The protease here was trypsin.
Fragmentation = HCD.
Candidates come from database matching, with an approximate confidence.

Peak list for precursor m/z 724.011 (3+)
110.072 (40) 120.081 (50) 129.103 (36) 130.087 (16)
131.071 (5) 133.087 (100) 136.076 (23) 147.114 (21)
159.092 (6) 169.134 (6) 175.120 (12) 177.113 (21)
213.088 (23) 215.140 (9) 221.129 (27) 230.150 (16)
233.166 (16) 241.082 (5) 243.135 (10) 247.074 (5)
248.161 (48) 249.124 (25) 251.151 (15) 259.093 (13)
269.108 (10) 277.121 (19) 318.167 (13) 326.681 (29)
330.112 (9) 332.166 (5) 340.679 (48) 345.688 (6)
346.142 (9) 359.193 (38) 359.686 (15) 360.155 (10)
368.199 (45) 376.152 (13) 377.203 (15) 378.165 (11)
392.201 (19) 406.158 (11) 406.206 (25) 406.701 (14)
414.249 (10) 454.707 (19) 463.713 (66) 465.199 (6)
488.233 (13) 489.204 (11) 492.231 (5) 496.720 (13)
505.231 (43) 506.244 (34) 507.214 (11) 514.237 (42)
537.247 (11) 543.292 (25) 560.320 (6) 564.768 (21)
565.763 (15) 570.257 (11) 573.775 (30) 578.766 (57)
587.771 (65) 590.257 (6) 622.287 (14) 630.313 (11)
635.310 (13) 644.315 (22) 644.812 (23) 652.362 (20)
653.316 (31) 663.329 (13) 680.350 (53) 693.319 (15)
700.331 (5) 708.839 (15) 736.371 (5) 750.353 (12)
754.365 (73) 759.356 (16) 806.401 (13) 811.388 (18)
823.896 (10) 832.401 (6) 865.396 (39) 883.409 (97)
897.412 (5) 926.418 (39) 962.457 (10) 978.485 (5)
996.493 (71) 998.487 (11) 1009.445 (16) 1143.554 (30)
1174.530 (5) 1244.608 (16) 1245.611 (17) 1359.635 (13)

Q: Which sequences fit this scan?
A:
1. KREEHMDTFIETFEETK (99%)

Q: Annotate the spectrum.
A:
imm H: 110.07
imm F: 120.08
y1-H2O: 129.10
y1-NH3: 130.09
y1: 147.11
internal-IE-CO: 215.14
internal-TF-CO: 221.13
y2-H2O: 230.15
internal-EE-H2O: 241.08
internal-IE: 243.14
internal-MD: 247.07
y2: 248.16
internal-TF: 249.12
internal-EE: 259.09
internal-HM: 269.11
internal-FE: 277.12
b5-NH3++: 332.17
b5++: 340.68
y3-H2O: 359.19
internal-ETF-H2O: 360.16
y3: 377.20
internal-ETF: 378.17
b3: 414.25
b7-H2O++: 454.71
b7++: 463.71
y4-H2O: 488.23
b8-H2O++: 505.23
y4: 506.24
internal-ETFE: 507.21
b8++: 514.24
b4: 543.29
b9-H2O++: 578.77
b9++: 587.77
y5-H2O: 635.31
b10++: 644.32
b10++ M+1: 644.81
y5: 653.32
b5-NH3: 663.33
b5: 680.35
b11++: 708.84
b12-H2O++: 750.35
y6: 754.37
b12++: 759.36
b6: 811.39
b13-H2O++: 823.90
y7-H2O: 865.40
y7: 883.41
b14++: 897.41
b7: 926.42
y8-H2O: 978.49
y8: 996.49
y9: 1143.55
b9: 1174.53
y10: 1244.61
y10 M+1: 1245.61
y11: 1359.64

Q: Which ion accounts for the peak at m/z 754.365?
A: That peak, m/z 754.365, is y6: the last 6 residues (TFEETK), charge 1+.

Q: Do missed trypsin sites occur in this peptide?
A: Cleavage did not occur after K1 and R2; the total is 2.

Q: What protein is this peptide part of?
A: Intraflagellar transport protein 74 homolog (IFT74, Q96LB3), residues 363 to 379.